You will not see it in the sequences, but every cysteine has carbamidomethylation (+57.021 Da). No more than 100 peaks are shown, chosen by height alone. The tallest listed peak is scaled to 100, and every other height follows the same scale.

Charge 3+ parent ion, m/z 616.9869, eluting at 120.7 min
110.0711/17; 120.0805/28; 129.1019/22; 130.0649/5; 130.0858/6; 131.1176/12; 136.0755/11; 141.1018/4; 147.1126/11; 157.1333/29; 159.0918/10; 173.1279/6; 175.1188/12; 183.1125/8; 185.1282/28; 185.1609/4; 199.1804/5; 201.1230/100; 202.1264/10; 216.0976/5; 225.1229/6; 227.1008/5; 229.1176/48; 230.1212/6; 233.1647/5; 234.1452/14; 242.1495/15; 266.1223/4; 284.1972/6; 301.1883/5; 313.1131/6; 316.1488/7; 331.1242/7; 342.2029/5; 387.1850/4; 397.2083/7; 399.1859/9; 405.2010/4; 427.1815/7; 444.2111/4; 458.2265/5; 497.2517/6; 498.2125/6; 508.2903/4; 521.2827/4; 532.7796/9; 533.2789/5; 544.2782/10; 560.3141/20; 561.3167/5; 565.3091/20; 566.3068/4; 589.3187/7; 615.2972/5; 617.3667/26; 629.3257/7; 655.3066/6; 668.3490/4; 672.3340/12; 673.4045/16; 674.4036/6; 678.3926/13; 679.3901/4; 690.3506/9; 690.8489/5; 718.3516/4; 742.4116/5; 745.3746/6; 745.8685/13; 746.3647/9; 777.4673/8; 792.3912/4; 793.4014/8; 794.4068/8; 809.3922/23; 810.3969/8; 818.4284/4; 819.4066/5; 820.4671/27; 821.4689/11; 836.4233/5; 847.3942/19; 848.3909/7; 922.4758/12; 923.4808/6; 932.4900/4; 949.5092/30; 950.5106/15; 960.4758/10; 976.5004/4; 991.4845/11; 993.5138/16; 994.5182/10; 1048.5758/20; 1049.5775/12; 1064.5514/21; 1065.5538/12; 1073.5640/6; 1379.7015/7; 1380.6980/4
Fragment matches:
Imm-H 110.0711
Imm-F 120.0805
y1-18 129.1019
y1-17 130.0858
Imm-Y 136.0755
y1 147.1126
a2 201.1230
a2 iso1 202.1264
internal QS 216.0976
b2 229.1176
b2 iso1 230.1212
y2 234.1452
internal IQ 242.1495
internal HQ 266.1223
internal QSD-18 313.1131
internal SDI 316.1488
internal QSD 331.1242
b3 342.2029
internal SDIA 387.1850
y3 397.2083
y6^2+ 405.2010
internal IQSD 444.2111
y9^2+ 532.7796
y9^2+ iso1 533.2789
y4 544.2782
b11^2+ 589.3187
y5-17 655.3066
y5 672.3340
y12^2+ 690.3506
y12^2+ iso1 690.8489
y13-18^2+ 745.3746
y13-17^2+ 745.8685
y13-17^2+ iso1 746.3647
y6 809.3922
y6 iso1 810.3969
y7 922.4758
y7 iso1 923.4808
y8-17 976.5004
y8 993.5138
y8 iso1 994.5182
y9 1064.5514
y9 iso1 1065.5538
y12 1379.7015
y12 iso1 1380.6980
Sequence: DLIQSDIAALHQFYSK
ID confidence: 0.99
Modified residues: none
Calculated monoisotopic mass: 1847.9418 Da
Precursor error: -1.6 ppm
Share of listed intensity explained: 50%
Backbone bonds with an ion: 12 of 15
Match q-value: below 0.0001
From protein: N-lysine methyltransferase SMYD2 (Smyd2, Q8R5A0)
Residues: 147-162
Stretches of unproven order: D1-L2, S5-I7
Likely interfering peptide: AIVEFLSNLAR [z=2] - y1 175.1188, b2 185.1282, b3 284.1972, y5 560.3141, y7 820.4671, y8 949.5092, y9 1048.5758

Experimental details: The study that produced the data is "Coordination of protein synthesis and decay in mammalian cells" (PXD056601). Biological source: Mus musculus. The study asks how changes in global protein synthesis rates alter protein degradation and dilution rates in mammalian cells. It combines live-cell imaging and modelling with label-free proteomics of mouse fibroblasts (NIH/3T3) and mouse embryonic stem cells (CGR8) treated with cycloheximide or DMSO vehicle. Protease: trypsin. Note that the data were acquired on Orbitrap Exploris 480 with HCD fragmentation.